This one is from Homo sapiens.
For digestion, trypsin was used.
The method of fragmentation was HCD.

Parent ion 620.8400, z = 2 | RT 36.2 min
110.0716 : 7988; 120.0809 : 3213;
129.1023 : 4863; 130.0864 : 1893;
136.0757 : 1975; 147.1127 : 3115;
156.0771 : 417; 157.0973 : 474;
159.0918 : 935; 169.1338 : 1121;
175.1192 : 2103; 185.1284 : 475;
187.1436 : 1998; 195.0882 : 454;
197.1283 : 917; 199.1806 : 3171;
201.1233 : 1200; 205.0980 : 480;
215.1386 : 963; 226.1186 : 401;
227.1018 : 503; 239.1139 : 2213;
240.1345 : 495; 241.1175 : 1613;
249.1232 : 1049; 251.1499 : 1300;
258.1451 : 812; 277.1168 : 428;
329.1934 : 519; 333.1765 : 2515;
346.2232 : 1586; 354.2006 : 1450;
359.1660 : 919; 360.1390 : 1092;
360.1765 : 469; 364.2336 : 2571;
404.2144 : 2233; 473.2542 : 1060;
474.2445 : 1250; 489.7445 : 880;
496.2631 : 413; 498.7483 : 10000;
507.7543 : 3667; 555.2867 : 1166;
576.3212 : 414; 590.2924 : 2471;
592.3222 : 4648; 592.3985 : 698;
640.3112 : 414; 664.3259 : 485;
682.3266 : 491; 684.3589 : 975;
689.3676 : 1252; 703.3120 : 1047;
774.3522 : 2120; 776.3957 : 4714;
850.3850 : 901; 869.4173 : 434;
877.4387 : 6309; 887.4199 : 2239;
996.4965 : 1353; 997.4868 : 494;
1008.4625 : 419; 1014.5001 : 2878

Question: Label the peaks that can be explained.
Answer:
mz,ion
110.0716,imm(H)
129.1023,y1-H2O
130.0864,y1-NH3
147.1127,y1
159.0918,imm(W)
199.1806,a2
239.1139,int(HT)
251.1499,int(IH)
258.1451,y2-H2O
333.1765,y3
346.2232,b3-H2O
364.2336,b3
404.2144,y4
498.7483,y9-H2O²⁺
507.7543,y9²⁺
555.2867,y10-H2O²⁺
590.2924,y5
689.3676,y6
776.3957,y7
877.4387,y8
996.4965,y9-H2O
1014.5001,y9

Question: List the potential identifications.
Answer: IIHTSVWAGQ[Deamidated]K (99%)

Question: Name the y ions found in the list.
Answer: y1, y3, y4, y5, y6, y7, y8 and y9.

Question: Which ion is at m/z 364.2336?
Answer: You are looking at b3 at m/z 364.2336, which corresponds to the first 3 residues (IIH), charge 1+.

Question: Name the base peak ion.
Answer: m/z 498.7483 is due to y9-H2O²⁺, that is, the last 9 residues (HTSVWAGQK), charge 2+ after loss of water.

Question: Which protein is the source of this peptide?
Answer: Pre-mRNA-processing-splicing factor 8 (PRPF8, Q6P2Q9), residues 1821 to 1831.